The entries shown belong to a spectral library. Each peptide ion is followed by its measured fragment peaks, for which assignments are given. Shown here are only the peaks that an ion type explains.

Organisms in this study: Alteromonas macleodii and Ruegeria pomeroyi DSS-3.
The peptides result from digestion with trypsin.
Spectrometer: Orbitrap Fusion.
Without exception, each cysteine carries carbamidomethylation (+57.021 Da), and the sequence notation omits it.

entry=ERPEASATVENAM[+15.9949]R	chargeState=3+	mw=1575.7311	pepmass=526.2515
175.119,0.74 y1
269.124,0.26 b2-NH3
286.149,0.07 b2
329.192,0.09 y3-CH4SO
412.697,0.17 b8-H2O(2+)
443.236,0.57 y4-CH4SO
507.235,0.51 y4
512.245,0.20 b4
572.278,1.00 y5-CH4SO
583.284,0.18 b5
636.277,0.89 y5
652.304,0.40 b6-H2O
670.309,0.45 b6
671.345,0.43 y6-CH4SO
713.358,0.21 a7
735.345,0.31 y6
741.352,0.62 b7
824.395,0.72 b8-H2O
842.401,0.47 b8
Certainty: confident, 99%

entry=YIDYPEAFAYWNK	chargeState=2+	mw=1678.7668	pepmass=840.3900
159.091,0.08 imm. W
199.107,0.10 internal-PE-CO
201.087,0.04 internal-EA
201.123,0.10 internal-ID-CO
227.102,0.23 internal-PE
229.118,0.10 internal-ID
249.159,1.00 a2
261.156,0.16 y2
277.154,0.31 b2
298.139,0.21 internal-PEA
392.181,0.68 b3
447.237,0.23 y3
563.280,0.04 y9(2+)
610.299,0.22 y4
679.309,0.12 internal-PEAFAY
681.336,0.11 y5
828.401,0.09 y6
899.435,0.07 y7
1028.494,0.05 y8
1125.539,0.38 y9
1288.601,0.09 y10
1403.620,0.19 y11
Certainty: confident, 99%

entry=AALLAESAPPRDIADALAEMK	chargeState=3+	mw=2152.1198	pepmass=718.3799
157.133,0.10 internal-AL-CO
159.076,0.07 internal-SA
173.092,0.05 internal-AE-CO
185.128,0.18 internal-AL
187.071,0.10 internal-AD
199.180,0.21 internal-LL-CO
201.087,0.16 internal-AE
227.175,0.14 internal-LL
256.165,1.00 b3
260.143,0.07 y2-H2O
270.108,0.07 internal-AES-H2O
278.153,0.52 y2
288.118,0.05 internal-AES
298.212,0.10 internal-ALL
314.170,0.08 internal-LAE
341.254,0.12 a4
369.250,0.15 b4
389.185,0.16 y3-H2O
407.195,0.14 y3
478.232,0.16 y4
662.354,0.19 y6
705.360,0.08 y13-NH3(2+)
713.871,0.48 y13(2+)
749.389,0.16 y14(2+)
792.905,0.33 y15(2+)
848.417,0.11 y8
857.427,0.41 y16(2+)
892.946,0.78 y17(2+)
949.488,0.29 y18(2+)
1006.034,0.06 y19(2+)
1006.530,0.09 y19(2+) 13C
1426.728,0.05 y13
Certainty: confident, 99%

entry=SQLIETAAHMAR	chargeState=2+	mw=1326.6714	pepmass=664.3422
158.092,0.05 y1-NH3
175.119,0.46 y1
199.071,0.09 b2-NH3
216.098,1.00 b2
329.182,0.40 b3
344.181,0.08 internal-IET
514.253,0.09 y4
585.292,0.08 y5
656.329,0.14 y6
757.380,0.27 y7
886.420,0.60 y8
999.501,0.47 y9
1112.579,0.19 y10
Certainty: confident, 99%

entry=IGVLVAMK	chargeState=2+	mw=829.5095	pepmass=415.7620
157.097,0.09 internal-GV
171.113,0.40 b2
175.090,0.05 internal-AM-CO
185.165,0.24 internal-VL-CO
203.085,0.03 internal-AM
213.160,0.29 internal-VL
260.143,0.08 y2-H2O
270.181,0.66 b3
278.153,0.47 y2
284.197,0.27 internal-LVA
302.153,0.04 internal-VAM
312.228,0.09 internal-VLV
331.179,0.02 y3-H2O
349.190,0.73 y3
355.269,0.03 a4
369.249,0.17 internal-GVLV
383.265,0.07 b4
448.259,0.47 y4
561.343,0.44 y5
660.411,0.19 y6
717.432,1.00 y7
Certainty: confident, 99%